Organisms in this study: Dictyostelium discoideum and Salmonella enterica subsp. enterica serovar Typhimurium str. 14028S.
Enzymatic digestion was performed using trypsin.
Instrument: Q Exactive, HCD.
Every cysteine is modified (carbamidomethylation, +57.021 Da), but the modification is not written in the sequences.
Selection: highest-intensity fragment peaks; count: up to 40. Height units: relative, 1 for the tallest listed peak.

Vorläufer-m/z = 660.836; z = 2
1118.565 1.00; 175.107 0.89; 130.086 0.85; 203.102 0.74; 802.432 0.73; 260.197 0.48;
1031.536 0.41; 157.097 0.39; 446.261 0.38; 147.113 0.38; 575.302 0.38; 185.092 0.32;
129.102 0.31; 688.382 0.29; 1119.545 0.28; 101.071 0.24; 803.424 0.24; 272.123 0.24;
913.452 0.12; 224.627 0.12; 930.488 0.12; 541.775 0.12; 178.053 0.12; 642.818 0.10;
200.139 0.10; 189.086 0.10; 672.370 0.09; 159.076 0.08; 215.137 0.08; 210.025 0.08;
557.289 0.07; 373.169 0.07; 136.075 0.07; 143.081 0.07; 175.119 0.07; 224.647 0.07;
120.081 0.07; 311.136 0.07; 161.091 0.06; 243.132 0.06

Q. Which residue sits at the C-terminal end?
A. K, that is, lysine.

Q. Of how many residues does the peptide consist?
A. Its length is 12 residues.

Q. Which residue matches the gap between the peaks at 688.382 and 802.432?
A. That is a gap of 114.050, so it matches asparagine (N) (residue mass 114.043).

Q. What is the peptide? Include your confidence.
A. TTSTQNLEGELK
How sure: near certain

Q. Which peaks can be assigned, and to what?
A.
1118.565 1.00 y10; 175.107 0.89 a2; 130.086 0.85 y1-NH3; 203.102 0.74 b2; 802.432 0.73 y7; 260.197 0.48 y2;
1031.536 0.41 y9; 157.097 0.39 ?; 446.261 0.38 y4; 147.113 0.38 y1; 575.302 0.38 y5; 185.092 0.32 b2-H2O;
129.102 0.31 y1-H2O; 688.382 0.29 y6; 1119.545 0.28 ?; 101.071 0.24 imm(Q); 803.424 0.24 ?; 272.123 0.24 b3-H2O;
913.452 0.12 ?; 224.627 0.12 ?; 930.488 0.12 y8; 541.775 0.12 ?; 178.053 0.12 ?; 642.818 0.10 ?;
200.139 0.10 ?; 189.086 0.10 internal TS; 672.370 0.09 ?; 159.076 0.08 ?; 215.137 0.08 internal LE-CO; 210.025 0.08 ?;
557.289 0.07 y5-H2O; 373.169 0.07 b4-H2O; 136.075 0.07 ?; 143.081 0.07 ?; 175.119 0.07 ?; 224.647 0.07 ?;
120.081 0.07 ?; 311.136 0.07 ?; 161.091 0.06 internal TS-CO; 243.132 0.06 internal LE

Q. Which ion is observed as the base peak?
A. The annotation at m/z 1118.565 is y10, which stands for the last 10 residues (STQNLEGELK), charge 1+.

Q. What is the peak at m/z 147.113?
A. m/z 147.113 is due to y1, that is, the last residue (K), charge 1+.

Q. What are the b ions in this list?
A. b2.